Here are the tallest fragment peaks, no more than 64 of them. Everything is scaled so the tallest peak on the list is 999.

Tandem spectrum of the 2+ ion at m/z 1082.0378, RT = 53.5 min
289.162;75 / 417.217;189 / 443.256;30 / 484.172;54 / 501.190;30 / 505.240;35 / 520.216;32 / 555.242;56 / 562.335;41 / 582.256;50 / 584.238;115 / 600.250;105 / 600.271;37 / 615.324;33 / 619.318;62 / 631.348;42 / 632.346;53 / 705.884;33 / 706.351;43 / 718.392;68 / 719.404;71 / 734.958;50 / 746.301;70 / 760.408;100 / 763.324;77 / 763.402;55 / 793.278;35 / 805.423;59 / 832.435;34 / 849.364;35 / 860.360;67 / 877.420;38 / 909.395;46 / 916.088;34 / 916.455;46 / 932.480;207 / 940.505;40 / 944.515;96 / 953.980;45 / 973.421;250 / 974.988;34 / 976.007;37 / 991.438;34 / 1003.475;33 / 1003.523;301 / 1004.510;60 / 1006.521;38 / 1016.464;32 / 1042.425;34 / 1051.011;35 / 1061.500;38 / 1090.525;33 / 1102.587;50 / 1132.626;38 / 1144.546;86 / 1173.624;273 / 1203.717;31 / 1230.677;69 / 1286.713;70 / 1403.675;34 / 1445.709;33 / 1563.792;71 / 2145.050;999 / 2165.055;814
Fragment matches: 289.16 is y(3) | 417.22 is y(5) | 631.35 is y(7) | 760.41 is y(8) | 932.48 is y(10) | 1003.52 is y(11) | 1102.59 is y(12) | 1173.62 is y(13) | 1286.71 is y(14) | 1563.79 is y(16) | 501.19 is b(4) | 600.27 is b(5) | 763.32 is b(6) | 1061.50 is b(9) | 1403.68 is b(13) | 484.17 is b(4)-NH3 | 582.26 is b(5)-H2O | 746.30 is b(6)-NH3 | 973.42 is b(8)-NH3
Likeliest peptide: QEENVYNLAVATAETIGAGGR
How sure: 0.99
Theoretical neutral mass: 2162.0604 Da
Explained intensity: 34%
Backbone bonds with an ion: 12 of 20
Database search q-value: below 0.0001
Taxon: Caulobacter vibrioides
Neutral mass: 2162.061 Da

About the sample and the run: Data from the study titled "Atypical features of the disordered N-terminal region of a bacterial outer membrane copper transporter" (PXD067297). Taxon: Caulobacter vibrioides NA1000. The sample: strain: NA1000; medium: PYE. Protease: trypsin. The peptides were measured on timsTOF Pro.